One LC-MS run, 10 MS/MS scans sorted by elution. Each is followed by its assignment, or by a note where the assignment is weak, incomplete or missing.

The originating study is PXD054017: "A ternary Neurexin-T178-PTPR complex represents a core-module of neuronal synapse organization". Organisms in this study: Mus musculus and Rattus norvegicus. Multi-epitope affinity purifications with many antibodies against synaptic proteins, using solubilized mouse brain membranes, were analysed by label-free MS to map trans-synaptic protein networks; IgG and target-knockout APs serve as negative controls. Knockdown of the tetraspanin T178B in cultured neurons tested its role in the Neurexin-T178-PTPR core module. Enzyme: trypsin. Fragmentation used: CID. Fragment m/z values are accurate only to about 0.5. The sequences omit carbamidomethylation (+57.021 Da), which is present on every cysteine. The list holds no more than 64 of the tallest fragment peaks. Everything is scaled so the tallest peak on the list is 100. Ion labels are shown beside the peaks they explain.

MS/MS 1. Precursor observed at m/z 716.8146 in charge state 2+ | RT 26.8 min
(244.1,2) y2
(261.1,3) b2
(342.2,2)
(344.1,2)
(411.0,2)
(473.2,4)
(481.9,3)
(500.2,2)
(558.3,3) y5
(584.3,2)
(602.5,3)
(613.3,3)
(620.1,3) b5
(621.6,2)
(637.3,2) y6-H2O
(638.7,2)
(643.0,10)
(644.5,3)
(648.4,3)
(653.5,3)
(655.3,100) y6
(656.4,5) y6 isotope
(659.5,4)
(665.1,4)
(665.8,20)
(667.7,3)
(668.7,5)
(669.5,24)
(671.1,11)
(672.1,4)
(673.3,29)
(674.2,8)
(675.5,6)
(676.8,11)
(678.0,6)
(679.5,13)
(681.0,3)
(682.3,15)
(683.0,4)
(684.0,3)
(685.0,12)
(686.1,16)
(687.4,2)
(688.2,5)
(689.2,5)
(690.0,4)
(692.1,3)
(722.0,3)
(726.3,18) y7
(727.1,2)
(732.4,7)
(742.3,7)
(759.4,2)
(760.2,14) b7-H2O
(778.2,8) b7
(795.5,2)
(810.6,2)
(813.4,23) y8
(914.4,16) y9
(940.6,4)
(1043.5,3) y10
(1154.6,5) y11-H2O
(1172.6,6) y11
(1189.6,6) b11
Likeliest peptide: MET[Formyl]ETSAPGEQPK
Assignment confidence: toss-up, 60%
Runners-up: METET[Formyl]SAPGEQPK - long shot, 20%; something else - long shot, 20%
The peaks do not settle the modification site.

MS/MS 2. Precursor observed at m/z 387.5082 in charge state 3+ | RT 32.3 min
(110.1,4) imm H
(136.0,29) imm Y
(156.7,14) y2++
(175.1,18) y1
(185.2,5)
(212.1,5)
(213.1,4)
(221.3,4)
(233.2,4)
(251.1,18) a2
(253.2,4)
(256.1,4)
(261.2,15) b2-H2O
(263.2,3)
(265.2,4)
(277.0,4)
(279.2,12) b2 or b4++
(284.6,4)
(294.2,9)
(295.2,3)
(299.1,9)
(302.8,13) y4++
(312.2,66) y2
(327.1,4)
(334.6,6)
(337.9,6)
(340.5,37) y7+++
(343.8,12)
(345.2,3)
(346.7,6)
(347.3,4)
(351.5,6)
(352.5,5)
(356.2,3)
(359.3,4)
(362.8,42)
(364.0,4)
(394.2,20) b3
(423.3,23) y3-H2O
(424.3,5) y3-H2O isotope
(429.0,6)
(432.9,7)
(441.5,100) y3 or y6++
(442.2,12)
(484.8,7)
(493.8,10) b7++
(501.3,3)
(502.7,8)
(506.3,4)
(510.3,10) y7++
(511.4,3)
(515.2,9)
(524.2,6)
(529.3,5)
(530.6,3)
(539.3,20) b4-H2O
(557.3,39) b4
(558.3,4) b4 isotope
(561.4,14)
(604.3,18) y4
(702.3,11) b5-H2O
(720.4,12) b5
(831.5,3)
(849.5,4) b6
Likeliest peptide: [Formyl]-IHDYYEHR
Assignment confidence: very likely, 90%
Chemical formula: C52H69N15O16 | Calculated monoisotopic mass: 1159.5047 Da | Matched intensity: 66% | Bond coverage: 6 of 7 | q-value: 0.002

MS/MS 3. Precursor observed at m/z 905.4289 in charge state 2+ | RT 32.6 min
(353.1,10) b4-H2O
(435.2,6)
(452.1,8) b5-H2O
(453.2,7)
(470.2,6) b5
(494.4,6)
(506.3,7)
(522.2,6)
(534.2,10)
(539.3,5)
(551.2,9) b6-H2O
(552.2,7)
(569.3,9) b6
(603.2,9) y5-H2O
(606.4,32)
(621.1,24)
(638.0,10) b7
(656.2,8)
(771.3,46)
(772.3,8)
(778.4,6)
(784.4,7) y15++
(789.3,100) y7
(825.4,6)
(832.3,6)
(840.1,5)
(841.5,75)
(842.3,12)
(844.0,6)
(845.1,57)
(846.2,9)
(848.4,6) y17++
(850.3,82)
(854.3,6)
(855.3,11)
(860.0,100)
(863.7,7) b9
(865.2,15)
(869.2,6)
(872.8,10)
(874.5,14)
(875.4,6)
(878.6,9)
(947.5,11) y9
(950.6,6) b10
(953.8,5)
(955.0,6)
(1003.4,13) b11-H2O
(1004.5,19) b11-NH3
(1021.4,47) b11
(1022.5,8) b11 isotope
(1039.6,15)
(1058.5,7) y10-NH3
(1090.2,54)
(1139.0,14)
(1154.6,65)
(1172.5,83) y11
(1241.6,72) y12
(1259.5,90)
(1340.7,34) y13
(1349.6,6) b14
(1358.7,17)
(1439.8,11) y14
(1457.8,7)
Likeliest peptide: NAGQVVS[Dehydrated]PQSAPACAENK
Assignment confidence: toss-up, 50%
Runners-up: NAGQVVSPQS[Dehydrated]APACAENK - long shot, 25%; something else - long shot, 25%
The peaks do not settle the modification site.

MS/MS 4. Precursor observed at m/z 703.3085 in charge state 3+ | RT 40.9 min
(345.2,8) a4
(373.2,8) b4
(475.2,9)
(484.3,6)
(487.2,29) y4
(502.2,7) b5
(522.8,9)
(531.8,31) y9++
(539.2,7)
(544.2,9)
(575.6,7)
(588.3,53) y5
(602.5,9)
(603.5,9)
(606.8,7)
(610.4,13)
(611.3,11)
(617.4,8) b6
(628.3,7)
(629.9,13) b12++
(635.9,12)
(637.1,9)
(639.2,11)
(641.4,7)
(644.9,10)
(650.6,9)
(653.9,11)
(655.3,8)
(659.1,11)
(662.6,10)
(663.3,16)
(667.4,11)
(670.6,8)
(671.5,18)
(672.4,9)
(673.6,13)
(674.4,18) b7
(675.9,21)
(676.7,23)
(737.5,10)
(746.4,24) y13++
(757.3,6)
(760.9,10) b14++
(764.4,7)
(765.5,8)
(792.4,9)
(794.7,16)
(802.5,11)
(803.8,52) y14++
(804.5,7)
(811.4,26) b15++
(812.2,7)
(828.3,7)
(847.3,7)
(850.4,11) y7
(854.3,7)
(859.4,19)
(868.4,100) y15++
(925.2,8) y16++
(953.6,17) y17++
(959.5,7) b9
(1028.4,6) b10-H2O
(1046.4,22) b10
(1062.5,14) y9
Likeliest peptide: DSGLEDGRESPS[Formyl]FDTPSQR
Assignment confidence: very likely, 85%
Runners-up: something else - long shot, 15%
Chemical formula: C85H130N26O37 | Calculated monoisotopic mass: 2106.9090 Da | Matched intensity: 52% | Bond coverage: 11 of 18 | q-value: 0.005

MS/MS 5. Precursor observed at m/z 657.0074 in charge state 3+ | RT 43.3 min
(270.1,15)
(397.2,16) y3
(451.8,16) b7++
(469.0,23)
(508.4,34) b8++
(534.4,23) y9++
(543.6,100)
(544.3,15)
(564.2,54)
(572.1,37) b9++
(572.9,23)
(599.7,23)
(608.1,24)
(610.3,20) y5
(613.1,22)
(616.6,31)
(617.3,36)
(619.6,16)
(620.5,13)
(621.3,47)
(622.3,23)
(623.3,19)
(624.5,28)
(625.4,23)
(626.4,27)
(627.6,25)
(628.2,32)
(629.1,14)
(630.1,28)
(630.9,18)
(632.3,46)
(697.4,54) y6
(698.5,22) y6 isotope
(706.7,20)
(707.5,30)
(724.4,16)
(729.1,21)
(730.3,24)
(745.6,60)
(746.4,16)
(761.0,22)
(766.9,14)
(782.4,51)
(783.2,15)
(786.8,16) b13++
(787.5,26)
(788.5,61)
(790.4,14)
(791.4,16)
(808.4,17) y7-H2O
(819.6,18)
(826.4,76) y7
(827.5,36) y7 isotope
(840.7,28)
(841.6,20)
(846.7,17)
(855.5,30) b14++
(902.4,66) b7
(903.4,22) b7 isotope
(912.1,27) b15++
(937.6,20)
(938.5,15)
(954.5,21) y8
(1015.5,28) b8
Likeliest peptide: [Formyl]-LRPQTYDLQESNVHLK
Assignment confidence: toss-up, 55%
Runners-up: LRPQT[Formyl]YDLQESNVHLK - long shot, 30%; something else - long shot, 15%
The peaks do not settle the modification site.

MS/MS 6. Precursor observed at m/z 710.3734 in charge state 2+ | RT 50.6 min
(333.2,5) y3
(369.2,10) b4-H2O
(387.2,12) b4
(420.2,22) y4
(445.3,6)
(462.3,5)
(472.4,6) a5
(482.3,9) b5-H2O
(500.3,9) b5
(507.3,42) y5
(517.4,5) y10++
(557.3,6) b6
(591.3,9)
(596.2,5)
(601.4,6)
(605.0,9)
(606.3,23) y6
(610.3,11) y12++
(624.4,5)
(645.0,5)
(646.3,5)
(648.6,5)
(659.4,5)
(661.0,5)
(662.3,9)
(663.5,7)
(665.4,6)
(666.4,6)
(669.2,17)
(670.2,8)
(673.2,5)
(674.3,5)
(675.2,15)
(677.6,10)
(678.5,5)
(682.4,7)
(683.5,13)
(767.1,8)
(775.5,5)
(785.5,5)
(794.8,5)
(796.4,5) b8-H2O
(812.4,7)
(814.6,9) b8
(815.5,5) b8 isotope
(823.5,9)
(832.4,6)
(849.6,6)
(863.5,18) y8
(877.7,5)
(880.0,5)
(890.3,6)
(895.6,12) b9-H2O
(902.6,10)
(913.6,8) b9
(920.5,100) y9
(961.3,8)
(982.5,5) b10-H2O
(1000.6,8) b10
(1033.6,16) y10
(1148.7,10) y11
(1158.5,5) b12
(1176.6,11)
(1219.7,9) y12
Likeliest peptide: SLADIGK[Formyl]TVSSASR
Assignment confidence: toss-up, 60%
Runners-up: SLADIGKT[Formyl]VSSASR - long shot, 30%
The peaks do not settle the modification site.

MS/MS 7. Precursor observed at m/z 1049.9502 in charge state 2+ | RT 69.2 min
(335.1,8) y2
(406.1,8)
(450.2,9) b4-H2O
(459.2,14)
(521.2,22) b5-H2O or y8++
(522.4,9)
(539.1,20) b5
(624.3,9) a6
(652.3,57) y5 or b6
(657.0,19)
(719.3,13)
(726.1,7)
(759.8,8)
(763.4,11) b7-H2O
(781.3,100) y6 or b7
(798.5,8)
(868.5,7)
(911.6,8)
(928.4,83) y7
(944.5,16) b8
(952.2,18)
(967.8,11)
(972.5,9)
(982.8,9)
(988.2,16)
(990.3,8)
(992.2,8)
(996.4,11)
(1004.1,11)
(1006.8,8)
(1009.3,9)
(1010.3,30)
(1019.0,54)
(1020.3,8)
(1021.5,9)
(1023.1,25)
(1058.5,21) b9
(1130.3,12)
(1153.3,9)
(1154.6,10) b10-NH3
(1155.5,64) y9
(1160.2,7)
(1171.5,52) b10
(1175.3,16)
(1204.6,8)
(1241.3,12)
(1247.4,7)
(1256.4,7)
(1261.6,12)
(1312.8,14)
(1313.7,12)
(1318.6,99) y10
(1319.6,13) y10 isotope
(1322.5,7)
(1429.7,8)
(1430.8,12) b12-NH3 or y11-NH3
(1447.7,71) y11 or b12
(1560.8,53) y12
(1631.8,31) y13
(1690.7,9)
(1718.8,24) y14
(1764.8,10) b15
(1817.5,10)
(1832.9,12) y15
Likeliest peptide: [Formyl]-THNSALEYNIFEGMECR
Assignment confidence: very likely, 85%
Runners-up: something else - long shot, 15%
Chemical formula: C88H131N25O31S2 | Calculated monoisotopic mass: 2097.8884 Da | Matched intensity: 62% | Bond coverage: 9 of 16 | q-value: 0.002

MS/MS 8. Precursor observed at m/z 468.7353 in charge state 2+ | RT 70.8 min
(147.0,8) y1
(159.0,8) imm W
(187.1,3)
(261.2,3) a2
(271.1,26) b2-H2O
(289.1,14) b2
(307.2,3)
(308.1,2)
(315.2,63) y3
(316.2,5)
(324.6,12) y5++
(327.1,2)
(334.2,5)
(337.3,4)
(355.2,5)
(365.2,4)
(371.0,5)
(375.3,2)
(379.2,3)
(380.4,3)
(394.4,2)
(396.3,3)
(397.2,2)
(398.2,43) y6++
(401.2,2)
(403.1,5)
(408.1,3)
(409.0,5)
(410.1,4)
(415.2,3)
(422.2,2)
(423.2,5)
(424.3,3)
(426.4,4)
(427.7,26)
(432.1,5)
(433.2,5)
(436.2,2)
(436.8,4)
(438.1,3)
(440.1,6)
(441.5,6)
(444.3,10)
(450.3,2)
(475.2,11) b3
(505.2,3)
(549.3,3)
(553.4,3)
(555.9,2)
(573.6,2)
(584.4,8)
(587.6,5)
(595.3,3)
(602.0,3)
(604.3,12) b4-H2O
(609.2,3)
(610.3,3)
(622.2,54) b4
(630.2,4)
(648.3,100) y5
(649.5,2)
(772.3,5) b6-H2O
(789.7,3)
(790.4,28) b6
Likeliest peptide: [Formyl]-LFWM[Oxidation]PAK
Assignment confidence: very likely, 90%
Chemical formula: C46H65N9O10S | Calculated monoisotopic mass: 935.4575 Da | Matched intensity: 65% | Bond coverage: 5 of 6 | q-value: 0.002

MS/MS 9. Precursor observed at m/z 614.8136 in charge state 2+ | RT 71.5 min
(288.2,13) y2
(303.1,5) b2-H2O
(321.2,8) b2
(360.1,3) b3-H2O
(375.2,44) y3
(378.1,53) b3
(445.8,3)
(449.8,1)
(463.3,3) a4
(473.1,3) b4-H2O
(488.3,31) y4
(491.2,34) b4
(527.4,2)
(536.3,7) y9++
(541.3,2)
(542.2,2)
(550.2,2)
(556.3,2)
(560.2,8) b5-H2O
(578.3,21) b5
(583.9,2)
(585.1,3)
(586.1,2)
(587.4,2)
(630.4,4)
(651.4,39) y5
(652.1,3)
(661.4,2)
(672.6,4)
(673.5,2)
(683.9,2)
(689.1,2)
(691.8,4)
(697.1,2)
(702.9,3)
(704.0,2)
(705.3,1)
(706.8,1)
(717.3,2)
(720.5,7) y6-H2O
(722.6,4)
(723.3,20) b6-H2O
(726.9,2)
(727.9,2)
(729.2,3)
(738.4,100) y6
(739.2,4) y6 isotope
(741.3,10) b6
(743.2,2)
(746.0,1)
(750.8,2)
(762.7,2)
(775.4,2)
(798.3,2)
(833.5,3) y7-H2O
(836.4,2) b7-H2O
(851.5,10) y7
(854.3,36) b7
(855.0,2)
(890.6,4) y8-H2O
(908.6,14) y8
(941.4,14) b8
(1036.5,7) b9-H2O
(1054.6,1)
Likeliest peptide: [Formyl]-EYGLSYLSLR
Assignment confidence: very likely, 90%
Chemical formula: C56H85N13O18 | Calculated monoisotopic mass: 1227.6136 Da | Matched intensity: 86% | Bond coverage: 8 of 9 | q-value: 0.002

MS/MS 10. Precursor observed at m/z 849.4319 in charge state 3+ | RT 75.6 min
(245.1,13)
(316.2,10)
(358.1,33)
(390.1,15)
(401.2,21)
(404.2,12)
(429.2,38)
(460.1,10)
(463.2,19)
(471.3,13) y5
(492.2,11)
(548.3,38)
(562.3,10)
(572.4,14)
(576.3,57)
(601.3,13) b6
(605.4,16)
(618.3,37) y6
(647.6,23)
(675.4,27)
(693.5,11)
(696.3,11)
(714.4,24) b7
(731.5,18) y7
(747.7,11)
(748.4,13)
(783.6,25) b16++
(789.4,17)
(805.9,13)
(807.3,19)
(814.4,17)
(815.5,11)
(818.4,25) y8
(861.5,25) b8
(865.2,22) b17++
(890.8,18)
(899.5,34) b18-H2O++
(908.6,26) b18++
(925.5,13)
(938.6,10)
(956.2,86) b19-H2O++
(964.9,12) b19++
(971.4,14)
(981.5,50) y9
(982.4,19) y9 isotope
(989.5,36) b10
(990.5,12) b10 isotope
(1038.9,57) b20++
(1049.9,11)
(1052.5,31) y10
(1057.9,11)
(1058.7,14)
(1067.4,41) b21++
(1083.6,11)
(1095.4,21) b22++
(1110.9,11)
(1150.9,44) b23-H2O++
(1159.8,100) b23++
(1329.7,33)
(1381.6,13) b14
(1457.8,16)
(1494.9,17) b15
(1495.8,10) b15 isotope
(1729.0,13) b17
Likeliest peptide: ISAIESLFGASM[Oxidation]TGIAYSLFGGQPL
Assignment confidence: very likely, 90%
Chemical formula: C116H180N26O36S | Calculated monoisotopic mass: 2545.2774 Da | Matched intensity: 56% | Bond coverage: 14 of 24 | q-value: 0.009